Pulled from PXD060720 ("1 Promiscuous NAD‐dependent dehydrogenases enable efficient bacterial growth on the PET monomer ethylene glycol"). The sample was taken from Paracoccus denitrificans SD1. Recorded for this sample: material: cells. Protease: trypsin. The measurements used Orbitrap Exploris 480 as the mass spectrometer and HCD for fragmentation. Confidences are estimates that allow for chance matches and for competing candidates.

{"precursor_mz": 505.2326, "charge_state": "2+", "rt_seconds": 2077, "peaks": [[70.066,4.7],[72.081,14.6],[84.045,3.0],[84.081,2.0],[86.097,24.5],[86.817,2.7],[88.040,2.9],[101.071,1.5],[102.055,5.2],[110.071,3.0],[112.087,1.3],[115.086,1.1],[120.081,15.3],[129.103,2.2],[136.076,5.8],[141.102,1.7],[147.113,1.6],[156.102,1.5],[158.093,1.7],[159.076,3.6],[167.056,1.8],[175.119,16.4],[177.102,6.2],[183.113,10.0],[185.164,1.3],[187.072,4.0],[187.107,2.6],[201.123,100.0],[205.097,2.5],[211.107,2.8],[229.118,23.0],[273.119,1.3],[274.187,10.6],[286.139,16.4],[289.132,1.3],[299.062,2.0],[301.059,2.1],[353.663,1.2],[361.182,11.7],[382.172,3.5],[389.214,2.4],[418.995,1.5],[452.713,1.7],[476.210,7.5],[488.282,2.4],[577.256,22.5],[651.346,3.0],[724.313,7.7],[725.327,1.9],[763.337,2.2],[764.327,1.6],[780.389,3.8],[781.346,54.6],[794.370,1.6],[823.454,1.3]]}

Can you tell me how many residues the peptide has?
9 residues long.

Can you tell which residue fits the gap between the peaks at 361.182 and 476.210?
The residue matching the gap of 115.028 is aspartate (D), residue mass 115.027.

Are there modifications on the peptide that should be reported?
No modification to report.

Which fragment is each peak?
175.119 (y1 +R); 361.182 (y3 +AD); 476.210 (y4 +D); 577.256 (y5 +T); 289.132 (y5(2+)); 781.346 (y7 +GF); 229.118 (b2 +DL); 286.139 (b3 +G); 158.093 (y1-17); 273.119 (y2-17); 353.663 (y6-18(2+)); 763.337 (y7-18); 764.327 (y7-17); 382.172 (y7-18(2+)); 211.107 (b2-18); 88.040 (a1); 201.123 (a2); 159.076 (internal DA-28); 177.102 (internal GF-28); 187.072 (internal DA); 205.097 (internal GF); 86.097 (Imm-L/I); 112.087 (Imm-R-17); 120.081 (Imm-F)

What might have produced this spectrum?
DLGFTDADR - 99%